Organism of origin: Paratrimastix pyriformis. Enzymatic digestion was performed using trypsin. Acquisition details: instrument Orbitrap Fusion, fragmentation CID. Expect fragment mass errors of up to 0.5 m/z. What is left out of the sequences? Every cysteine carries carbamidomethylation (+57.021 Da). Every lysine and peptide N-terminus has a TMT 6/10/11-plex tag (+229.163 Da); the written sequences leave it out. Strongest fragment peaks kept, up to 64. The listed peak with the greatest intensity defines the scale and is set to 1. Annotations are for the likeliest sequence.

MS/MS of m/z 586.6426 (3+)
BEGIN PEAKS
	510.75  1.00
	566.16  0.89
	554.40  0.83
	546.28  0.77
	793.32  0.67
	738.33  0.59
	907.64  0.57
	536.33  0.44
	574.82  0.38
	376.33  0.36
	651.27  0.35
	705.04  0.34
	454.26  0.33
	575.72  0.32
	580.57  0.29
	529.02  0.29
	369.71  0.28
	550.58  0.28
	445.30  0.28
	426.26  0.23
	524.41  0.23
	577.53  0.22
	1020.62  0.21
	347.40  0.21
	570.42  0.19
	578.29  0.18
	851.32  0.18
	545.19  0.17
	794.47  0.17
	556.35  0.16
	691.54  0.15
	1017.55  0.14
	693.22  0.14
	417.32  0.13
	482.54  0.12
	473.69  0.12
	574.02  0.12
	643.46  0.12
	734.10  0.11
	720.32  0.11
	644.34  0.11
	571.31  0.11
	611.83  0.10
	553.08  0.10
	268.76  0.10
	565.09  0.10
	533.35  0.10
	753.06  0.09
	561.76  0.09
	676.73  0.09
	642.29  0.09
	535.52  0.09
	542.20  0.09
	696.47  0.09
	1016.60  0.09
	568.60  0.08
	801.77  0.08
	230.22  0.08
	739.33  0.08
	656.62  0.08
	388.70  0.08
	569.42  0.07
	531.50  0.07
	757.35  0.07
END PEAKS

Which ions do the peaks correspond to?
y2++ at 268.76; y4++ at 369.71; y1+ at 376.33; b5-H2O++ at 388.70; y5++ at 426.26; b6-H2O++ at 445.30; b6++ at 454.26; b7++ at 510.75; y7++ at 533.35; y2+ at 536.33; b8++ at 554.40; b9++ at 611.83; y3+ at 651.27; b4+ at 693.22; y4-H2O+ at 720.32; y4+ at 738.33; y4+ isotope at 739.33; y5+ at 851.32; b6+ at 907.64; b7+ at 1020.62

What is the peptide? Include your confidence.
GQDYTLLSDCK (firm)

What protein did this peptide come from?
Adhesin domain-containing protein (PAPYR_3723, A0ABQ8UMH5), residues 358 to 368.

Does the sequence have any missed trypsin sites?
The peptide contains none.

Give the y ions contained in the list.
y1, y2, y3, y4, y5 and y7.